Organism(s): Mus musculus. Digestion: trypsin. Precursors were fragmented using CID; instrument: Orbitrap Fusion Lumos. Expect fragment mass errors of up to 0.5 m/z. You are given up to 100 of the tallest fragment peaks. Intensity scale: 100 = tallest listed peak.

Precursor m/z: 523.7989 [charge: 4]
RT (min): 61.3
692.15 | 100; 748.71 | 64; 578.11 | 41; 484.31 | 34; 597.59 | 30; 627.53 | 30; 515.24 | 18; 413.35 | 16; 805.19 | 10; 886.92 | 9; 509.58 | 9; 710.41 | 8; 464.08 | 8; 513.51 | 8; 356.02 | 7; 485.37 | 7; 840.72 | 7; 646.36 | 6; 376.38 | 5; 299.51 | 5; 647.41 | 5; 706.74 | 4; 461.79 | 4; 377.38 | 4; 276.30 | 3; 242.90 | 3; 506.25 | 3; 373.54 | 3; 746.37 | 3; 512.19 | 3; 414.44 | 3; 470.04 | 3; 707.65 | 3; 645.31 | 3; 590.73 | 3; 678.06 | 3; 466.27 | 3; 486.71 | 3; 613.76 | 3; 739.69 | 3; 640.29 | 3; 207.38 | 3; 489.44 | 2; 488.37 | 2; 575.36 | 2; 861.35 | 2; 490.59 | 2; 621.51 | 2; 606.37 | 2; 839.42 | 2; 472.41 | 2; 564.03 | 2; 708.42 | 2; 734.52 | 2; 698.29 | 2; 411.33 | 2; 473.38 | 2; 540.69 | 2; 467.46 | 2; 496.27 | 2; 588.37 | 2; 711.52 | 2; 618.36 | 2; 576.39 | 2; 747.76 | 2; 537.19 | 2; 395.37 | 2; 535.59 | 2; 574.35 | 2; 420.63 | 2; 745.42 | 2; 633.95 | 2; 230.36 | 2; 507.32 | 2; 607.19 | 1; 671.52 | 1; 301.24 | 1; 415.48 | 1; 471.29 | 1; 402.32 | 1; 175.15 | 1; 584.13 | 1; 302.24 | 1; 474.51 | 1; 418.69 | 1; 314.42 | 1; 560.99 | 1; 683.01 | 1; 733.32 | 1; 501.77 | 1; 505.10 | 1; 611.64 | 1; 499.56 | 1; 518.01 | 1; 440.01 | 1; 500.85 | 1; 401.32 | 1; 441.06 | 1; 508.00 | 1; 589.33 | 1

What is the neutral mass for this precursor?
2091.166 Da, from (m/z − 1.00728) × 4.

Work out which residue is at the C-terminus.
It is arginine (R).

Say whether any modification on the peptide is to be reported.
Yes, report a TMT 6/10/11-plex tag on the N-terminus.

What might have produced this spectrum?
[TMT6plex]-QLRPSDVEVELLAHTR (confidence 99%)

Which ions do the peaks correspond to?
m/z 276.30: y2+
m/z 413.35: y3+
m/z 414.44: y3+ isotope
m/z 470.04: y8++
m/z 484.31: y4+
m/z 485.37: y4+ isotope
m/z 578.11: b8++
m/z 597.59: y5+
m/z 627.53: b3+ or b9++
m/z 692.15: b10++
m/z 710.41: y6+
m/z 711.52: y6+ isotope
m/z 748.71: b11++
m/z 805.19: b12++
m/z 840.72: b13++

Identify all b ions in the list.
b8, b10, b11, b12 and b13.

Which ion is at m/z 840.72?
Peak m/z 840.72 -> b13++: the first 13 residues (QLRPSDVEVELLA), charge 2+.

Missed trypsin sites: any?
No, none.